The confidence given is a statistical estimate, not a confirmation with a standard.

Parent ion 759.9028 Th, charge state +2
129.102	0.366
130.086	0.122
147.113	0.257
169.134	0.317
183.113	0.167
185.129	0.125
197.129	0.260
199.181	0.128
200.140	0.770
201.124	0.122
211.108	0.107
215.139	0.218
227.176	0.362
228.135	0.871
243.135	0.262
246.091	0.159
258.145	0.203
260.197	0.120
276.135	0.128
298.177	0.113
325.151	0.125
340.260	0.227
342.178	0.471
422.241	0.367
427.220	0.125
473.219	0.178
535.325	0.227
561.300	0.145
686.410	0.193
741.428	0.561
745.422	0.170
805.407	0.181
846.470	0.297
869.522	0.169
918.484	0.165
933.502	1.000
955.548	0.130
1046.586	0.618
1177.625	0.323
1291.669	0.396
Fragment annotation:
mz,ion
129.102,y1-H2O
130.086,y1-NH3
147.113,y1
183.113,internal LS-H2O
185.129,internal AL
200.140,a2
201.124,internal LS
211.108,b2-NH3
228.135,b2
246.091,internal NM
258.145,y2-H2O
325.151,b3-NH3
342.178,b3
473.219,b4
561.300,y4
745.422,y6
846.470,y7
933.502,y8
1046.586,y9
1177.625,y10
1291.669,y11
Sequence: NLNMLSTALREEK
Match confidence: 99%
Could also be: none found
PTMs: none
Calculated monoisotopic mass: 1517.7872 Da
Precursor mass error: +2.5 ppm
Explained intensity: 62%
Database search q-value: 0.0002
Source protein: Endonuclease MutS2 (mutS2, Q8RIK8)
Protein's organism: Fusobacterium nucleatum
Order not shown by the fragments: N1-L2, A8-L9, R10-E12

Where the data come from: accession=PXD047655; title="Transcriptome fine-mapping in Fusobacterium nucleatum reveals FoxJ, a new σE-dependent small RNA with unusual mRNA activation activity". The analysed material came from Fusobacterium nucleatum subsp. nucleatum ATCC 23726. The sample was digested using trypsin. Acquired on Orbitrap Fusion with HCD.